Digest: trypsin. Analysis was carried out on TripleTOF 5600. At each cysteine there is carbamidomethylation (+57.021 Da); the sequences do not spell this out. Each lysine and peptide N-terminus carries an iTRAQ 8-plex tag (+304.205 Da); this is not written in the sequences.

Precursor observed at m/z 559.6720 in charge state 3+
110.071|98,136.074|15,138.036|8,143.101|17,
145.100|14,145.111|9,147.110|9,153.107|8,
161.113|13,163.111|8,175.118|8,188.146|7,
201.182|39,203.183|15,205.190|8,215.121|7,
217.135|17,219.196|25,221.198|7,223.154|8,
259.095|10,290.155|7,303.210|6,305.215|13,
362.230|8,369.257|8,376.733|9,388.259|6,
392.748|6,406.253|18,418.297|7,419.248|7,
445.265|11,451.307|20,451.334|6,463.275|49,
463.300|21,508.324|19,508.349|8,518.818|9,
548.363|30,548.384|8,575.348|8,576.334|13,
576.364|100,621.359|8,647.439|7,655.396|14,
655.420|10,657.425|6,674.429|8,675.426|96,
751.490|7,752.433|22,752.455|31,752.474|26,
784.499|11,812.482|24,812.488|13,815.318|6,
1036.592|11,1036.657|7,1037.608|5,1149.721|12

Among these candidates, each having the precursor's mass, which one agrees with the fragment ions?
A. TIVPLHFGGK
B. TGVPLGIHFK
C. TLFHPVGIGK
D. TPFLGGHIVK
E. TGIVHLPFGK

TGIVHLPFGK (E).

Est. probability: 99%
Peaks accounted for: 110.071 = imm H, 305.215 = tag ion, 376.733 = y4++, 406.253 = b1, 445.265 = b2-H2O, 451.307 = y1, 463.275 = b2, 463.300 = b6++, 508.349 = y2, 548.363 = a3, 576.334 = b8-H2O++, 576.364 = b3, 647.439 = a4, 655.396 = y3, 657.425 = b4-H2O, 675.426 = b4, 752.455 = y4, 784.499 = a5, 812.488 = b5